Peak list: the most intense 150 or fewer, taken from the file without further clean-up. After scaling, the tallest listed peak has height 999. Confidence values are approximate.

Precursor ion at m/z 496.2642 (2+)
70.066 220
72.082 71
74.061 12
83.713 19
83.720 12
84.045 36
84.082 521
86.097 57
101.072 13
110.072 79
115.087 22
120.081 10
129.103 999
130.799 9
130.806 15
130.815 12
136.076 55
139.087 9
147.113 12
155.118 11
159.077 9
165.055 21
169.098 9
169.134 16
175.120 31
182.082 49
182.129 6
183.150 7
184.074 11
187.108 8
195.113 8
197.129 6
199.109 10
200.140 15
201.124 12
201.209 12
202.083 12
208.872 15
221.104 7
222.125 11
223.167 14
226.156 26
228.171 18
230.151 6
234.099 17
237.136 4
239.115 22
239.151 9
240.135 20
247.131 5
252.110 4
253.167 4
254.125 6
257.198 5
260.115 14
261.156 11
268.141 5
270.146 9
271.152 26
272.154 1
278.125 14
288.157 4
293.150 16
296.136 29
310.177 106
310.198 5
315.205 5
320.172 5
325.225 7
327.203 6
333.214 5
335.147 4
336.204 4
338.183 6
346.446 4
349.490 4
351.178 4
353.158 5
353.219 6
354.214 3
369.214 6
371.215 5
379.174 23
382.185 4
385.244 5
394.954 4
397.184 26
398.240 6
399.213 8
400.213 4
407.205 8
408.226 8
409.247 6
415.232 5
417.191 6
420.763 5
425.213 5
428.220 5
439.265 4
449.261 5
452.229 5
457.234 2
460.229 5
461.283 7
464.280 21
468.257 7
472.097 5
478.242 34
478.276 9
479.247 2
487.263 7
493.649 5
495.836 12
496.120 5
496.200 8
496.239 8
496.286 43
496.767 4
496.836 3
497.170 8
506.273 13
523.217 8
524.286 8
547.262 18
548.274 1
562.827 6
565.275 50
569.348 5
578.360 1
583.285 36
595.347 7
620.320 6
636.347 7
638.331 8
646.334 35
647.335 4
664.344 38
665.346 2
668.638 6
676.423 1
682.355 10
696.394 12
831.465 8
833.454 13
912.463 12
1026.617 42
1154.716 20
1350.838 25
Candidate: GTHTVSVKY, 0.99
Chemical formula: C44H70N12O14
Precursor error: +0.4 ppm
Explained intensity: 35%
Bond coverage: 6 of 8
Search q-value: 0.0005
Species: Homo sapiens
Residues whose order the peaks leave open: G1-T2, V5-S6
Peak labels:
y1: 182.082
y2: 310.177
y3: 409.247
y5: 595.347
y6: 696.394
y7: 833.454
b2: 159.077
b3: 296.136
b4: 397.184
b6: 583.285
b7: 682.355
y2-NH3: 293.150
y7-H2O 2+: 408.226
b3-H2O: 278.125
b4-H2O: 379.174
b5-H2O: 478.242
b6-H2O: 565.275
b7-H2O: 664.344
a3: 268.141
precursor-H2O 2+: 487.263
int TVS-H2O: 270.146
int TVS: 288.157
int SVK: 315.205
int HTV-H2O: 320.172
int HTV: 338.183
int HTVS: 425.213
imm. V: 72.082
imm. T: 74.061
imm. K-NH3: 84.082
imm. H: 110.072
imm. Y: 136.076
b5-H2O M+1: 479.247
b7-H2O M+1: 665.346

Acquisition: Sample species: Homo sapiens. Sample details: material: leukemic blasts; clinical group: acute myeloid leukemia; extract: MHC class I peptides. Digestion: none; peptides measured without protease treatment. Which instrument? Q Exactive HF.